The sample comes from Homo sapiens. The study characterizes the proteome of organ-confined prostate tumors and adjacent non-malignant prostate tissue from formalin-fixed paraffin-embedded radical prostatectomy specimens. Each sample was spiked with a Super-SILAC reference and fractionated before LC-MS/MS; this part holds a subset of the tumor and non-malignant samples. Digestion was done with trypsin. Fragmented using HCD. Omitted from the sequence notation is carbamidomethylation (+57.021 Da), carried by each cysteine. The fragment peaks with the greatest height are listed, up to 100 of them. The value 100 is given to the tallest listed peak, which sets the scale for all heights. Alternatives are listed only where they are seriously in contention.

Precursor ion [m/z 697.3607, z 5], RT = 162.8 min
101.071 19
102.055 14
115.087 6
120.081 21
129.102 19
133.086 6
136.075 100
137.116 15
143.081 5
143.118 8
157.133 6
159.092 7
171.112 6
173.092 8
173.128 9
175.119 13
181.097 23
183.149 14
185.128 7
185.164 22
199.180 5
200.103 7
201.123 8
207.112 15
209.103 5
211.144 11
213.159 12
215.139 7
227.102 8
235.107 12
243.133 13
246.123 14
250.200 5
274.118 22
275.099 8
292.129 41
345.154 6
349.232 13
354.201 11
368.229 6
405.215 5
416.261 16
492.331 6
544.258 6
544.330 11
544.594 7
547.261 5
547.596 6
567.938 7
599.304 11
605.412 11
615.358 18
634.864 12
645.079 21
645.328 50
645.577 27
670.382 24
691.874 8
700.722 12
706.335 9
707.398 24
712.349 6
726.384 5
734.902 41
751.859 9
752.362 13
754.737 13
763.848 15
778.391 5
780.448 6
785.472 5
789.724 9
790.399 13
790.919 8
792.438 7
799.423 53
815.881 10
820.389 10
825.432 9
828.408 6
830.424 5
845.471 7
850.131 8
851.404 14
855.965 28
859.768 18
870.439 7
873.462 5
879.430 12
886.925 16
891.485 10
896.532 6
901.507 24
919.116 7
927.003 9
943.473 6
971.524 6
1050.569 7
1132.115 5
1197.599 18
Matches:
1) SWAEDEKQKAETVQAALEEAQRAQGIAQGAIR | secure, 99%
Chemical formula: C147H240N46O52
Calculated monoisotopic mass: 3481.7550 Da
Intensity explained: 32%
Bonds covered: 15 of 31
Protein's organism: Homo sapiens
Order not shown by the fragments: S1-W2, E4-V13, Q21-Q24, A27-Q28, G29-I31
Peak assignments:
- immonium Q, 101.071
- immonium E, 102.055
- immonium W, 159.092
- y1, 175.119
- a2, 246.123
- b2, 274.118
- b3, 345.154
- y4, 416.261
- b14^3+, 544.258
- b14^3+ 13C, 544.594
- b15^3+, 567.938
- y6, 615.358
- y12^2+, 634.864
- y13^2+, 670.382
- y14-17^2+, 726.384
- y14^2+, 734.902
- b13^2+, 751.859
- b13^2+ 13C, 752.362
- y8, 785.472
- y15-17^2+, 790.919
- y15^2+, 799.423
- b14^2+, 815.881
- b15^2+, 851.404
- y16^2+, 855.965
- b16^2+, 886.925
- y17^2+, 891.485
- b25^3+, 919.116
- y18^2+, 927.003
- b17^2+, 943.473